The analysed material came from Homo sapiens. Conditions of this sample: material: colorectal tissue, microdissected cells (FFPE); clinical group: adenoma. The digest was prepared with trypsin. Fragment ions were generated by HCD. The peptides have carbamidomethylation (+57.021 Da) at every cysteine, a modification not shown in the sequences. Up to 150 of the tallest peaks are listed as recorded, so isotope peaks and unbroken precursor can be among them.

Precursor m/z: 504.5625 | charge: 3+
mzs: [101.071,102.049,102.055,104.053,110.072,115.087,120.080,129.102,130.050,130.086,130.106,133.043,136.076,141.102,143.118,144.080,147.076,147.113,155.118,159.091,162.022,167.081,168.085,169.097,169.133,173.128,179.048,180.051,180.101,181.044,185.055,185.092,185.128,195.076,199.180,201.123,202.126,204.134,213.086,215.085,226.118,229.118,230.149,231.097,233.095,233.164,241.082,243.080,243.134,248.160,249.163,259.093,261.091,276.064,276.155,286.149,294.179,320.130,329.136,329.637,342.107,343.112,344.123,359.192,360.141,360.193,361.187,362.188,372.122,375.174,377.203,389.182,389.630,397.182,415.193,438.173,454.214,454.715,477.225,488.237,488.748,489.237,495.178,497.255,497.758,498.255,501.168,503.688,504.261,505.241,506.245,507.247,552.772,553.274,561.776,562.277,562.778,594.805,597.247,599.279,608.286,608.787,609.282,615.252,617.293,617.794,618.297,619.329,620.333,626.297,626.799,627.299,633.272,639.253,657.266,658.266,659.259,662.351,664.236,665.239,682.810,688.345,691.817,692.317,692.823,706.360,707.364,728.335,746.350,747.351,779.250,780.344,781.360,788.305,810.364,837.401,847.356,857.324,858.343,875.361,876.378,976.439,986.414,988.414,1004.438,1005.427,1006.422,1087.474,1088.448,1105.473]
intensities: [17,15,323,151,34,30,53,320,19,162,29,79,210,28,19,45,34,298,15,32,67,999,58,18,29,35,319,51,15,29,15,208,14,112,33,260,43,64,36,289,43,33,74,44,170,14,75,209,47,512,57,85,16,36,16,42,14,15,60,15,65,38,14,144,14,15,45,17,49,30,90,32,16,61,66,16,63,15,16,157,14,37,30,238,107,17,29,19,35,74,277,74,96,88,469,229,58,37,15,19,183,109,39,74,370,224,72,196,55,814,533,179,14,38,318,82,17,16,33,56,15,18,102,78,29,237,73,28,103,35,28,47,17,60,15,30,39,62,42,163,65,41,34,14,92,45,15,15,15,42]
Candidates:
  EMEERMSLEETK: secure
Mods: none
Formula: C60H102N16O25S2
Theoretical neutral mass: 1510.6643 Da
Share of listed intensity explained: 63%
Cleavages seen: 11 of 11
Protein match: G protein pathway suppressor 2 (GPS2, Q13227)
Position in protein: 55-66
Organism: Homo sapiens
Observed mass: 1510.666 Da
Peaks accounted for:
- 102.055: a1
- 104.053: imm M
- 129.102: y1-H2O
- 130.086: y1-NH3
- 130.106: y1-H2O iso1
- 147.113: y1
- 173.128: int. SL-CO
- 180.101: y3-H2O^2
- 201.123: int. SL
- 202.126: int. SL iso1
- 213.086: int. ET-H2O
- 230.149: y2-H2O
- 231.097: int. ET
- 233.095: a2
- 241.082: int. EE-H2O
- 243.080: b2-H2O
- 243.134: int. LE
- 248.160: y2
- 249.163: y2 iso1
- 259.093: int. EE
- 261.091: b2
- 286.149: int. ER
- 329.136: b5-H2O^2
- 329.637: b5-H2O^2 iso1
- 359.192: y3-H2O
- 360.141: int. EET
- 360.193: y3-H2O iso1
- 372.122: b3-H2O
- 377.203: y3
- 397.182: int. EER-H2O
- 415.193: int. EER
- 438.173: b7-H2O^2
- 488.237: y4-H2O
- 489.237: y4-H2O iso1
- 497.255: y8^2
- 497.758: y8^2 iso1
- 498.255: y8^2 iso2
- 501.168: b4-H2O
- 506.245: y4
- 507.247: y4 iso1
- 552.772: y9-H2O^2
- 553.274: y9-H2O^2 iso1
- 561.776: y9^2
- 562.277: y9^2 iso1
- 562.778: y9^2 iso2
- 617.293: y10-H2O^2
- 617.794: y10-H2O^2 iso1
- 618.297: y10-H2O^2 iso2
- 619.329: y5
- 620.333: y5 iso1
- 626.297: y10^2
- 626.799: y10^2 iso1
- 627.299: y10^2 iso2
- 657.266: b5-H2O
- 658.266: b5-H2O iso1
- 682.810: y11-H2O^2
- 688.345: y6-H2O
- 691.817: y11^2
- 692.317: y11^2 iso1
- 692.823: y11^2 iso2
- 706.360: y6
- 707.364: y6 iso1
- 788.305: b6-H2O
- 837.401: y7
- 988.414: b8-H2O